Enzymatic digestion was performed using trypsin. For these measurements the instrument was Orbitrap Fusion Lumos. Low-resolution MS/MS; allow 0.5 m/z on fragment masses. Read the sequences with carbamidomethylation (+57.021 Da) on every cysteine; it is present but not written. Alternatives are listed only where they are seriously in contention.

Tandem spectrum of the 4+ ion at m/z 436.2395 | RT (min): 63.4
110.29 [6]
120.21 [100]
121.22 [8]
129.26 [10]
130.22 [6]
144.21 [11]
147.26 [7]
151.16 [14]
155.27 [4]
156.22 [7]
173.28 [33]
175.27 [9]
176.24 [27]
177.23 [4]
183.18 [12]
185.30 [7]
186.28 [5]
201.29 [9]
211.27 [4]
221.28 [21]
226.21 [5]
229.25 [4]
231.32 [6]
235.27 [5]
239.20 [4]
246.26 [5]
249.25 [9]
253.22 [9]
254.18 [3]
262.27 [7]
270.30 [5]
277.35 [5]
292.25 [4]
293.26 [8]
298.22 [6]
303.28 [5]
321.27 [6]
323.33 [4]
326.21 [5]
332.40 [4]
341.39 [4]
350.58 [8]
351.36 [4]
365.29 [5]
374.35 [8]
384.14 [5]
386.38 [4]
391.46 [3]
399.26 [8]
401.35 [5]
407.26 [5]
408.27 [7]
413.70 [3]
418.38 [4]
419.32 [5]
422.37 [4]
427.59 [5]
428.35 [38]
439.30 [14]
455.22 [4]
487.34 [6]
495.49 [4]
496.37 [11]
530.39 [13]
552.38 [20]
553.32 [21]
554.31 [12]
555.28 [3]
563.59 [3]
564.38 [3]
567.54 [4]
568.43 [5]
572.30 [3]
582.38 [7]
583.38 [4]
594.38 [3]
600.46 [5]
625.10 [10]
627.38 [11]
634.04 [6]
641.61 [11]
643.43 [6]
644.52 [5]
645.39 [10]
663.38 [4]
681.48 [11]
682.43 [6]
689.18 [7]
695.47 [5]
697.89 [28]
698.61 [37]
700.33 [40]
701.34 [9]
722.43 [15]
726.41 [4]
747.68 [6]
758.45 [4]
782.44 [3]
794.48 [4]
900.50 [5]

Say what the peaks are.
147.26 y1 +K, 262.27 y2 +D, 399.26 y3 +H, 496.37 y4 +P, 553.32 y5 +G, 700.33 y6 +F, 900.50 y8 +SL, 641.61 y11++ +RPQ, 428.35 y11+++, 697.89 y12++ +L, 249.25 b2 +FT, 221.28 a2, 120.21 imm. F, 701.34 y6 isotope

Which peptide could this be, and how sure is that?
1) FTVLRPQSLFGPHDK [99%]

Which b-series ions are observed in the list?
b2.

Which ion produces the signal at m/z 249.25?
It is b2 at m/z 249.25: the first 2 residues (FT), charge 1+.

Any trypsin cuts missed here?
No site was missed.

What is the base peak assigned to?
mz=120.21; ion=imm. F; description=the immonium ion of phenylalanine